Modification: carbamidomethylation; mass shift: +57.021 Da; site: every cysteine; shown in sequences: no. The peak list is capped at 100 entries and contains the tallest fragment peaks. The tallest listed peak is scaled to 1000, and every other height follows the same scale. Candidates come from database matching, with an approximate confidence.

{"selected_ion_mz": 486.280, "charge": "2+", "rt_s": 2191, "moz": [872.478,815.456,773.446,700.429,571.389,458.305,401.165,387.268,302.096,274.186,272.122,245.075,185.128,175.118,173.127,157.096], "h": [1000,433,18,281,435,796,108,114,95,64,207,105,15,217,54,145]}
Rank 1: VGDEIALVR
Match probability: 99%
Molecular formula: C42H74N12O14
Monoisotopic mass: 970.5447 Da
Explained intensity: 98%
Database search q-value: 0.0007
What each peak is: 175.118 = y1 | 274.186 = y2 | 387.268 = y3 | 458.305 = y4 | 571.389 = y5 | 700.429 = y6 | 815.456 = y7 | 872.478 = y8 | 157.096 = b2 | 272.122 = b3 | 401.165 = b4 | 185.128 = int(IA) | 245.075 = int(DE) | 302.096 = int(GDE)

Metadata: Enzyme: trypsin. Measured on Q Exactive.